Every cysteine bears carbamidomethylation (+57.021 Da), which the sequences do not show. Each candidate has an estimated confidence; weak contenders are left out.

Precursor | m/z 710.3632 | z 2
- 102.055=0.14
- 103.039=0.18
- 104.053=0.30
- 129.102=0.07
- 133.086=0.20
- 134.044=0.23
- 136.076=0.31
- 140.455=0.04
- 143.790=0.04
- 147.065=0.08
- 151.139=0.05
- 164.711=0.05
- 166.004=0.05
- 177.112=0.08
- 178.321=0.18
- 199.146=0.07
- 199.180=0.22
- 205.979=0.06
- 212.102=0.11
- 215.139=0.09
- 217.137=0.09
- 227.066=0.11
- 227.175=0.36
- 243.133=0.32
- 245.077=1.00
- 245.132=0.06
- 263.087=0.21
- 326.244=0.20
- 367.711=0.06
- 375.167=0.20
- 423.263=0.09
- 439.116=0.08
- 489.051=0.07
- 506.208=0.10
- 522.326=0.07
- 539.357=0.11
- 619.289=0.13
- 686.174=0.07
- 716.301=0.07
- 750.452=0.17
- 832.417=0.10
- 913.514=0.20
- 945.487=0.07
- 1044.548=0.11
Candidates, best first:
  ILVVNPNYMLED (99%)
Modified residues: none | Molecular formula: C64H102N14O20S | Theoretical neutral mass: 1418.7116 Da | Intensity explained: 73% | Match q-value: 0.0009 | Measured neutral mass: 1418.712 Da | Order not shown by the fragments: V4-N5, P6-N7
Fragment ions: 102.055 = imm E, 104.053 = imm M, 134.044 = y1, 136.076 = imm Y, 199.146 = int. VV, 199.180 = a2, 212.102 = int. NP, 215.139 = int. LE-CO, 217.137 = int. ML-CO, 227.175 = b2, 243.133 = int. LE, 245.077 = y2-H2O, 245.132 = int. ML, 263.087 = y2, 326.244 = b3, 375.167 = int. PNY, 506.208 = int. PNYM, 522.326 = b5-NH3, 539.357 = b5, 619.289 = int. PNYML, 750.452 = b7, 913.514 = b8, 1044.548 = b9

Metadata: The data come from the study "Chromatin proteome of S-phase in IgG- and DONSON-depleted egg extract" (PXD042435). organism=Xenopus laevis. The sample: material: egg extract replicating chromatin; fraction: band 06. Protein digestion was performed with trypsin. Tandem mass spectra were obtained on Orbitrap Fusion Lumos.